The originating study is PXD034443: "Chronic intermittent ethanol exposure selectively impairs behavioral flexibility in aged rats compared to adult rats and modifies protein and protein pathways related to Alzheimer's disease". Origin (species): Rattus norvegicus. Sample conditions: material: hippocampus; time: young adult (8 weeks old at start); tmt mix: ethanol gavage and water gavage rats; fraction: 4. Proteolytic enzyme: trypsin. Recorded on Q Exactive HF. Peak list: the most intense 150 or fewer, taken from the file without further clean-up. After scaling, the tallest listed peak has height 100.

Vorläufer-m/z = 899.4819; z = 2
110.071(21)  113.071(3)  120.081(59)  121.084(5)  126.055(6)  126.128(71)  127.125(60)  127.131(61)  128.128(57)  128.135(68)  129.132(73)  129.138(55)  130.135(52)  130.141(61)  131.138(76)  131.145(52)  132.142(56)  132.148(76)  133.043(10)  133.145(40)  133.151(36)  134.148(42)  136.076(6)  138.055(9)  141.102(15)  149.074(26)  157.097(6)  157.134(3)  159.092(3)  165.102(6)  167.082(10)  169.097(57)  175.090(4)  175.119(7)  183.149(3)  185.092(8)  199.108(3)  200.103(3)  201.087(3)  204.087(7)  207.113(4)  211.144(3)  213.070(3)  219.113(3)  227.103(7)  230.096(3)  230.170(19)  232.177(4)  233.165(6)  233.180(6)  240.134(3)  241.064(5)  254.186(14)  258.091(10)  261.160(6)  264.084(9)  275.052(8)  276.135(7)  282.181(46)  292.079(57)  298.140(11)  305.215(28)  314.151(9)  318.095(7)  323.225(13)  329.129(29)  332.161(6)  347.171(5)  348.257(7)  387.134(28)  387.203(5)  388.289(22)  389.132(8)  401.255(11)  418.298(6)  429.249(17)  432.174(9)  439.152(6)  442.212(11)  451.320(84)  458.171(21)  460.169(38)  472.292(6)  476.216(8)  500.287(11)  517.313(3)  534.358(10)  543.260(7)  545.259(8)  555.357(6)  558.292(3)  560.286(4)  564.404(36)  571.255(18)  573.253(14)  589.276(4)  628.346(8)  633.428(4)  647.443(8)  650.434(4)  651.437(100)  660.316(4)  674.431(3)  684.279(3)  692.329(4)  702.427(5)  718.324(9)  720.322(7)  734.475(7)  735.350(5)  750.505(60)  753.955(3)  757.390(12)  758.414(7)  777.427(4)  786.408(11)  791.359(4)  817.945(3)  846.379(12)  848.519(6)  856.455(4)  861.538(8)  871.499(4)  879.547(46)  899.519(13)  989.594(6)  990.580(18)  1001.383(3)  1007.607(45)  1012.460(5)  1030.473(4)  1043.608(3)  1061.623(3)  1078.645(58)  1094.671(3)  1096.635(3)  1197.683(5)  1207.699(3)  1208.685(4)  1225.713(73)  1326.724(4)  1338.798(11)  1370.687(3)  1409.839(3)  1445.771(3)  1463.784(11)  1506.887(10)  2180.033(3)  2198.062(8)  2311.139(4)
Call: MC(+57.02)PAIFAQEVSLK(+304.21), 0.99
Modified residues: carbamidomethylation on C2 and a TMTpro tag on K13; Explained intensity: 77%; Bonds covered: 11 of 12; From protein: Phosphatidylinositol-specific phospholipase C, X domain containing 3 (Plcxd3, D4A1H2); Taxon: Rattus norvegicus; Order not shown by the fragments: M1-C2
Ion assignments:
651.437 y_3
451.320 y_1
132.148 reporter ion
131.138 reporter ion
1225.713 y_8
129.132 reporter ion
126.128 reporter ion
128.135 reporter ion
130.141 reporter ion
127.131 reporter ion
750.505 y_4
127.125 reporter ion
120.081 imm. F
1078.645 y_7
128.128 reporter ion
292.079 b_2
169.097 int PA
132.142 reporter ion
129.138 reporter ion
130.135 reporter ion
131.145 reporter ion
879.547 y_5
282.181 int PAI
1007.607 y_6
134.148 reporter ion
133.145 reporter ion
460.169 b_4
564.404 y_2
133.151 reporter ion
329.129 int C(+57.02)PA
305.215 intact tag
990.580 y_6-NH3
429.249 int PAIF
141.102 int PA-CO
573.253 b_5
1338.798 y_9
500.287 int PAIFA
442.212 int C(+57.02)PAI
1506.887 y_11
258.091 int C(+57.02)P
133.043 imm. C(cam)
264.084 a_2
432.174 a_4
628.346 int PAIFAQ
545.259 a_5
389.132 b_3
476.216 int FAQE
861.538 y_5-H2O
720.322 b_6
261.160 int IF
989.594 y_6-H2O
233.165 int IF-CO
347.171 int FAQ
121.084 imm. F M+1
1208.685 y_8-NH3
791.359 b_7
633.428 y_3-H2O
692.329 a_6
200.103 int AQ
1207.699 y_8-H2O
1409.839 y_10
230.096 int C(+57.02)P-CO
219.113 int FA
1061.623 y_7-NH3